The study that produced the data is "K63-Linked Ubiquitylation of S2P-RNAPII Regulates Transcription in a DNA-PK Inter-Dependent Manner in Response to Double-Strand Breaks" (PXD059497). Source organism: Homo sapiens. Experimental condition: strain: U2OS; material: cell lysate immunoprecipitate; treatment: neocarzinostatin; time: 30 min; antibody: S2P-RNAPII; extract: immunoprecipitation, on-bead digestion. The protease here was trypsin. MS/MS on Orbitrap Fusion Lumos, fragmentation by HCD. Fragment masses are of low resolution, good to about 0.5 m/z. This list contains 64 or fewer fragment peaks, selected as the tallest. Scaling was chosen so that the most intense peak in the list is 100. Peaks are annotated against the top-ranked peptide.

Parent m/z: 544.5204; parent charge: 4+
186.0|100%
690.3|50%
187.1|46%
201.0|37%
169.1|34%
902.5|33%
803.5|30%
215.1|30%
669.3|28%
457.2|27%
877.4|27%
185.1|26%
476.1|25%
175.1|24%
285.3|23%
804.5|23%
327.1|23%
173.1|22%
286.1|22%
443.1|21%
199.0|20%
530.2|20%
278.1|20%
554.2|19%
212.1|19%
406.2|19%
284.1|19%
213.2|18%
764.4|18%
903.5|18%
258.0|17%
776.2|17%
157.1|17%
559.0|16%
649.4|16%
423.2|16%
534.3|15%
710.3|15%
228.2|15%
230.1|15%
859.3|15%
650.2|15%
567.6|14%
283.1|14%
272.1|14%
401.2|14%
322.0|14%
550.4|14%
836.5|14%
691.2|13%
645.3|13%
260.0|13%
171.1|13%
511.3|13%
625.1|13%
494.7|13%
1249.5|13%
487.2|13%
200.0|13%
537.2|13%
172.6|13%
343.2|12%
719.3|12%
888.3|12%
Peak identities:
228.2 b3
278.1 y2
343.2 b4
406.2 y3
457.2 b5
534.3 y4
537.2 b6-17
554.2 b6
625.1 b7 or y10^2+
649.4 y5
669.3 y11^2+
710.3 a8 or y12-18^2+
719.3 y12^2+
764.4 y6
776.2 y13^2+
877.4 y7
1249.5 y10
Call: GGIDNPAITSDQELDDKKMK
How sure: confident, 99%
Molecular formula: C90H151N25O35S; Share of listed intensity explained: 23%; Residues the ladder does not order: G1-I3, D11-E13, M19-K20